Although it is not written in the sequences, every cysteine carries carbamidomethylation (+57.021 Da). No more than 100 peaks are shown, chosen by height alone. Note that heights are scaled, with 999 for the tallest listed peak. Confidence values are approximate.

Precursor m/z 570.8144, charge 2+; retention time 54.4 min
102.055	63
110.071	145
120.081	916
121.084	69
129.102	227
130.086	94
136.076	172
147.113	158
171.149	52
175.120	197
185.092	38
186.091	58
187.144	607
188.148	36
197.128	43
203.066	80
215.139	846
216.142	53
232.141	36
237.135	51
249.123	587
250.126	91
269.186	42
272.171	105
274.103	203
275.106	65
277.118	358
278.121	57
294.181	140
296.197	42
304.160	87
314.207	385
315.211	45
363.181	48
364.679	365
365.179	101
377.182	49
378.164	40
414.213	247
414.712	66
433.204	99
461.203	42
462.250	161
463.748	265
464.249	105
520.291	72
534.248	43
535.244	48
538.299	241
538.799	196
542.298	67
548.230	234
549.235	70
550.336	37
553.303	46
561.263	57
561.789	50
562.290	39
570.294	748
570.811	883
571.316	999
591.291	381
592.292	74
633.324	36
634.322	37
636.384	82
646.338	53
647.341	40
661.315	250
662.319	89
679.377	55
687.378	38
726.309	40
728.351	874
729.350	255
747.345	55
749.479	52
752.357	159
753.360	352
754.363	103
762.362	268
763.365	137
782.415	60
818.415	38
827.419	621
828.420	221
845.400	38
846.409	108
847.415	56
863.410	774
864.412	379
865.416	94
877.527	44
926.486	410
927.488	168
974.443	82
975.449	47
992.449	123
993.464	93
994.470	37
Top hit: TLVVHEVMGR (confidence 99%)
Error: +1.9 ppm
Matched intensity: 49%
Marked peaks: 102.055 Imm-E, 110.071 Imm-H, 175.120 y1, 187.144 a2, 188.148 a2 isotope, 197.128 b2-H2O, 215.139 b2, 216.142 b2 isotope, 232.141 y2, 237.135 internal VH, 296.197 b3-H2O, 314.207 b3, 315.211 b3 isotope, 363.181 y3, 364.679 y6^2+, 365.179 y6^2+ isotope, 414.213 y7^2+, 414.712 y7^2+ isotope, 462.250 y4, 463.748 y8^2+, 464.249 y8^2+ isotope, 520.291 y9^2+, 550.336 b5, 570.811 precursor^2+, 571.316 precursor^2+ isotope, 591.291 y5, 592.292 y5 isotope, 679.377 b6, 728.351 y6, 729.350 y6 isotope, 827.419 y7, 828.420 y7 isotope, 926.486 y8, 927.488 y8 isotope
Looks chimeric with: FETTIDEER (2+, m/z 570.27): 277.118 b2, 304.160 y2, 378.164 b3, 433.204 y3, 548.230 y4, 661.315 y5, 762.362 y6, 863.410 y7, 992.449 y8

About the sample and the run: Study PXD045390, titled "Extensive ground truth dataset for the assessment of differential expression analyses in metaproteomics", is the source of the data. The digest was prepared with trypsin. Instrument and fragmentation method: Orbitrap Exploris 480, HCD.